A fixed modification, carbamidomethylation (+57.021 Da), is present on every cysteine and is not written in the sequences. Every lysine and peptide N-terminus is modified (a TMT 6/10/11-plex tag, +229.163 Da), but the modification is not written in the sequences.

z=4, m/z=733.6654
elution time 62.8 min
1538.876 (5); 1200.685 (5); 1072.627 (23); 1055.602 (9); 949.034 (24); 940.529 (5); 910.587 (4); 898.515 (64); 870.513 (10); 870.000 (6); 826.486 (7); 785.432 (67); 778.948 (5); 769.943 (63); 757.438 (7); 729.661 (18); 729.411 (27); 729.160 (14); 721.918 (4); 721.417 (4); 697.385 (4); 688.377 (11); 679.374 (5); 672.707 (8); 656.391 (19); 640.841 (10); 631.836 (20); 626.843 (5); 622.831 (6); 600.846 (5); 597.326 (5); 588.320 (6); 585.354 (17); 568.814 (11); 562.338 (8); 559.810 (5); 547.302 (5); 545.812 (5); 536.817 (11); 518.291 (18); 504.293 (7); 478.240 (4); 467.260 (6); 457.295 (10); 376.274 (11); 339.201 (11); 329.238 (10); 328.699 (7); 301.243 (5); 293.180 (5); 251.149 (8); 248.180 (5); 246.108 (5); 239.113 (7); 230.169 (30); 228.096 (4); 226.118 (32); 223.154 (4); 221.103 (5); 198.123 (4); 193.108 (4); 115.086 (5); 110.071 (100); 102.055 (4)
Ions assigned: 102.055: imm E, 110.071: imm H, 198.123: internal PQ-CO, 221.103: internal HT-H2O, 223.154: internal LH-CO, 226.118: internal PQ, 228.096: internal TGS-H2O, 230.169: tag ion, 239.113: internal HT, 246.108: internal TGS, 251.149: internal LH, 301.243: a1, 329.238: b1, 339.201: internal LPQ, 376.274: y1, 457.295: b2, 467.260: internal PQIQ, 518.291: b7 2+, 536.817: y8 2+, 559.810: b8-H2O 2+, 562.338: y3, 568.814: b8 2+, 585.354: b3, 588.320: b9-H2O 2+, 597.326: b9 2+, 600.846: y9 2+, 631.836: b10-H2O 2+, 640.841: b10 2+, 656.391: b4, 688.377: b11-H2O 2+, 697.385: b11 2+, 721.417: y11 2+, 721.918: y11 2+ isotope, 729.160: parent-H2O 4+, 729.411: parent-NH3 4+, 729.661: parent-NH3 4+ isotope, 757.438: a5, 769.943: y12 2+, 785.432: b5, 826.486: y13 2+, 870.000: y14 2+, 898.515: b6, 940.529: y16-NH3 2+, 949.034: y16 2+, 1055.602: y8-NH3, 1072.627: y8, 1200.685: y9, 1538.876: y12
Match: VQQAELHTGSLPQIQS[Dehydrated]TALRGEK
P(correct): 50%
Also possible: VQQAELHTGSLPQIQST[Dehydrated]ALRGEK (prob. 35%)
Positional isomers that this scan does not fully resolve.
Species: Mus musculus; Neutral mass: 2930.632 Da

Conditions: In terms of species, the sample is from Mus musculus. The digestion used trypsin. Instrument and fragmentation method: Q Exactive Plus, HCD.